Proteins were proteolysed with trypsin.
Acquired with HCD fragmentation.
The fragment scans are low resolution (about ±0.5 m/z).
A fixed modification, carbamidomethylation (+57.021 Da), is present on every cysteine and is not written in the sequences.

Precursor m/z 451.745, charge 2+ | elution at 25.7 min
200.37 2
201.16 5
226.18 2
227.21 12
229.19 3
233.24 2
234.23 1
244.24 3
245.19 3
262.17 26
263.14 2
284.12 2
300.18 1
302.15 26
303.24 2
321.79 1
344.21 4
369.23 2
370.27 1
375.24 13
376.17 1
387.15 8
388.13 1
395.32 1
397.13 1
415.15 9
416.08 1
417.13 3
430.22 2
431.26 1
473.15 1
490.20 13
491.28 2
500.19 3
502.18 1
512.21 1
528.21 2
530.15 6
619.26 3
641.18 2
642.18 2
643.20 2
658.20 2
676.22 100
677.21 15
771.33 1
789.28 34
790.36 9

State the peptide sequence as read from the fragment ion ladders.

The neutral mass calculated from the precursor m/z 451.745 and charge 2+ is 901.475 Da.

y series | from C-terminus | start H2O + H+ (19.018):
y2 262.17: +243.15 = perhaps D + K/Q, or E + N, or G + W, or R + S (order unknown)
y3 375.24: +113.07 = L/I
y4 490.20: +114.96 = D
y5 619.26: +129.06 = E
y6 676.22: +56.96 = G
y7 789.28: +113.06 = L/I
Interval from the last y ion to the full peptide (MH+): 113.20 = L/I

b-ion series, N-terminus onward, starting at 1.007 (a proton):
b2 227.21: +226.20 = perhaps E + P, or L/I + L/I (order unknown)
b3 284.12: +56.91 = G
b ion 641.18: +357.06 = residues left unassigned
Gap from the last b ion to MH+ - H2O: 243.29 = perhaps D + K/Q, or E + N, or G + W, or R + S (order unknown)

These steps get as far as LLGEDL(243.15 Da), leaving the gaps open. Leu and Ile weigh the same, so both are written L.

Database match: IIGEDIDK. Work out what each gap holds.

243.15 Da is DK, whose residues add up to 243.122.
Calculated mass 901.476 Da; observed 901.475 Da.

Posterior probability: 99%
Peak annotations:
* 227.21 = b2
* 262.17 = y2
* 284.12 = b3
* 375.24 = y3
* 376.17 = y3 M+1
* 490.20 = y4
* 491.28 = y4 M+1
* 500.19 = a5
* 619.26 = y5
* 641.18 = b6
* 658.20 = y6-H2O
* 676.22 = y6
* 677.21 = y6 M+1
* 789.28 = y7
* 790.36 = y7 M+1